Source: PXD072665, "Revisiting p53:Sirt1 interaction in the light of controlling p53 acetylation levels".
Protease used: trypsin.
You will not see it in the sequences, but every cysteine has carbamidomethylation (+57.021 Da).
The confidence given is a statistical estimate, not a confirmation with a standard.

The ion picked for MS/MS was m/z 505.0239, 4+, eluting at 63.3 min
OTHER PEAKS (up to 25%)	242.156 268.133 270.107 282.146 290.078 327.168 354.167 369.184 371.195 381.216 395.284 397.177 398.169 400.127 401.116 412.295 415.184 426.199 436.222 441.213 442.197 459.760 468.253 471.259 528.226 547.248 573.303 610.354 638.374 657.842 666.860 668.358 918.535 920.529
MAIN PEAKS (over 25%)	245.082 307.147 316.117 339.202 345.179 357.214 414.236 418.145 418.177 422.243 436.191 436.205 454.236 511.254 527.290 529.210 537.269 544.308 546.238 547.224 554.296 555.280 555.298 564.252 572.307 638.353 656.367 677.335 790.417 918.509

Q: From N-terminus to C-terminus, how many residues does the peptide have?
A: It contains 17 residues.

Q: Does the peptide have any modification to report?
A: No reportable modification.

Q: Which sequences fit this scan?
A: KDINTIEDAVKLLQECK [near certain, 99%]

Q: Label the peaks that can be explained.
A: y2 at 307.147; y3 at 436.191; y4 at 564.252; y5 at 677.335; y6 at 790.417; y7 at 918.509; y7 2+ at 459.760; y11 2+ at 666.860; y14 3+ at 554.296; b3 at 357.214; b4 at 471.259; b5 at 572.307; y3-H2O at 418.177; y4-H2O at 546.238; y4-NH3 at 547.224; y11-H2O 2+ at 657.842; b3-H2O at 339.202; b4-NH3 at 454.236; b5-NH3 at 555.280; b6-NH3 at 668.358; internal EDA at 316.117; internal LQE at 371.195; internal AVKL at 412.295; internal DAVK at 414.236; internal EDAV at 415.184; internal QEC at 418.145

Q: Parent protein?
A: NAD-dependent protein deacetylase sirtuin-1 (SIRT1, Q96EB6), residues 238 to 254.

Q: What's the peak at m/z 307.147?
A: That peak, m/z 307.147, is y2: the last 2 residues (CK), charge 1+.

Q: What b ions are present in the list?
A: b3, b4 and b5.